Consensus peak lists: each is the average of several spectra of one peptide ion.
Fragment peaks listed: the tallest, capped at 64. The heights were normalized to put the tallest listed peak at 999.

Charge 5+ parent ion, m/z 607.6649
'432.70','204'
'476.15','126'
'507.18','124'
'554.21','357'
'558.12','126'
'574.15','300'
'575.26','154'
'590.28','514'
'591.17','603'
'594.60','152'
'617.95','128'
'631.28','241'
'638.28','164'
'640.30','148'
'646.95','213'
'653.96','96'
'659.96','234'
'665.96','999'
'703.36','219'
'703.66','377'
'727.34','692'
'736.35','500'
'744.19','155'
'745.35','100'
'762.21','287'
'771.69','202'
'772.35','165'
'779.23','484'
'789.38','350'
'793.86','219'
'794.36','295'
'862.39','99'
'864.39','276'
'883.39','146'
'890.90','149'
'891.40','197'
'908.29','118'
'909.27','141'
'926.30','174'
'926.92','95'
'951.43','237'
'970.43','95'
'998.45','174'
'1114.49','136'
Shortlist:
1. SC[Carbamidomethyl]NNDMGFLGSAGHDPLFYSHHSNVDR (secure, 99%)
PTMs: carbamidomethylation on C2
Theoretical neutral mass: 3033.2882 Da
Share of listed intensity explained: 76%
Cleavages seen: 18 of 26
Fragment ions: {"y7(2+)": 432.70, "b4": 476.15, "b5-NH3": 574.15, "y14(3+)": 575.26, "y5": 590.28, "b5": 591.17, "y16(3+)": 617.95, "y10(2+)": 631.28, "y17(3+)": 646.95, "y18(3+)": 665.96, "y19(3+)": 703.66, "y6": 727.34, "y12(2+)": 736.35, "internal-PLFYSH": 745.35, "b7-NH3": 762.21, "y21(3+)": 771.69, "b7": 779.23, "y13(2+)": 793.86, "y13(2+) iso1": 794.36, "y14(2+)": 862.39, "y7": 864.39, "y15(2+)": 890.90, "y15(2+) iso1": 891.40, "b8-H2O": 908.29, "b8-NH3": 909.27, "b8": 926.30, "y8": 951.43, "y18(2+)": 998.45, "y9": 1114.49}

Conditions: Origin (species): Zea mays. Which fragmentation method? CID.